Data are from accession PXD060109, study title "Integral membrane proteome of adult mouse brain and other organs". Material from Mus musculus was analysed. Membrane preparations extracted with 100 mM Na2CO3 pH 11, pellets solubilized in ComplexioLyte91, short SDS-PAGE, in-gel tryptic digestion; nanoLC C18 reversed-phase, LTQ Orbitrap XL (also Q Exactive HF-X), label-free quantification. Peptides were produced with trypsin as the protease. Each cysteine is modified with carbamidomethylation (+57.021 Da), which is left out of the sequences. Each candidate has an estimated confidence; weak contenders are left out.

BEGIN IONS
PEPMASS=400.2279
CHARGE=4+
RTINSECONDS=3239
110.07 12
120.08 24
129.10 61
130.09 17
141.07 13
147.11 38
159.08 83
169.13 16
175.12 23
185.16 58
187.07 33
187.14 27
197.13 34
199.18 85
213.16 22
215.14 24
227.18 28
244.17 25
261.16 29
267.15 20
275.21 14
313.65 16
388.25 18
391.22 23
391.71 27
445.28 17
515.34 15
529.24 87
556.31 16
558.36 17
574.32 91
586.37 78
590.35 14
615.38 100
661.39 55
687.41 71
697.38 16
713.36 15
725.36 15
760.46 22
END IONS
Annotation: 147.11 [y1 +K], 275.21 [y2 +K], 590.35 [y5 +DTV], 661.39 [y6 +A], 760.46 [y7 +V], 529.24 [b5], 313.65 [b6^2 +P], 725.36 [b7 +V], 129.10 [y1-H2O], 130.09 [y1-NH3]
Proposed peptide: GREEGPVLVADTVKK
Certainty: firm
Modified residues: none | Elemental formula: C69H120N20O23 | Mass error: -0.6 ppm | Cleavages seen: 8 of 14 | Neutral mass: 1596.882 Da | Residues the ladder does not order: G1-G5, D11-V13